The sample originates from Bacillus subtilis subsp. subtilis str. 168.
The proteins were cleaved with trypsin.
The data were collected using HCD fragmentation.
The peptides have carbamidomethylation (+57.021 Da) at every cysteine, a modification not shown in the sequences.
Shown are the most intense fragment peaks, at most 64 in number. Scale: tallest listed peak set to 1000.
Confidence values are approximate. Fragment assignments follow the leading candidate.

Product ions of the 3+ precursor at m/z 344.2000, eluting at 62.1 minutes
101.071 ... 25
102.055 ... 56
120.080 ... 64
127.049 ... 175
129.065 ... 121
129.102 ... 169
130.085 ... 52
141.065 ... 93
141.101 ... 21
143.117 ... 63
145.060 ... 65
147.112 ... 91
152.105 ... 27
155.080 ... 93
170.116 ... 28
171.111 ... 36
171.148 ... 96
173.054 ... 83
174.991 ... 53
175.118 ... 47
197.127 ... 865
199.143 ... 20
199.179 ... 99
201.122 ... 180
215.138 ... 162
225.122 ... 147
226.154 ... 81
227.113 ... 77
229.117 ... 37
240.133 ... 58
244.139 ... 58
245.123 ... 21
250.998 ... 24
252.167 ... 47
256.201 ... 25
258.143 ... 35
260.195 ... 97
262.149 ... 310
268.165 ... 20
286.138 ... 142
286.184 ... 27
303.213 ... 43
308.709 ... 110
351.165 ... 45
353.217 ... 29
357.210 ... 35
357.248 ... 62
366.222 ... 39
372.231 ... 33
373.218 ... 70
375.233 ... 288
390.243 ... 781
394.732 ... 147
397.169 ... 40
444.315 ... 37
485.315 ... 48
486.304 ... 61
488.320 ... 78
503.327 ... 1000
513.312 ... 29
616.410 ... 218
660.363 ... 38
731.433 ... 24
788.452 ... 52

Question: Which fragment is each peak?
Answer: 147.112 -> y1 +K; 303.213 -> y2 +R; 390.243 -> y3 +S; 503.327 -> y4 +I; 252.167 -> y4++; 616.410 -> y5 +I; 308.709 -> y5++; 731.433 -> y6 +D; 366.222 -> y6++; 788.452 -> y7 +G; 394.732 -> y7++; 129.102 -> y1-H2O; 130.085 -> y1-NH3; 286.184 -> y2-NH3; 372.231 -> y3-H2O; 373.218 -> y3-NH3; 485.315 -> y4-H2O; 486.304 -> y4-NH3; 225.122 -> b2-H2O; 397.169 -> b4-H2O; 102.055 -> a1; 215.138 -> a2; 143.117 -> int. LG-CO; 145.060 -> int. GD-CO; 171.111 -> int. LG; 173.054 -> int. GD; 201.122 -> int. IS; 229.117 -> int. DI; 244.139 -> int. SR; 286.138 -> int. LGD

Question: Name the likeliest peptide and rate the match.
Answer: ELGDIISRK
Conf.: 0.99

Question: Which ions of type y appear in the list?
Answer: y1, y2, y3, y4, y5, y6 and y7.

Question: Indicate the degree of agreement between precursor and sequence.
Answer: Theory gives m/z 344.2012; the error is then -3.6 ppm.

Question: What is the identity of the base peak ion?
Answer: m/z 503.327 corresponds to y4, i.e. the last 4 residues (ISRK), charge 1+.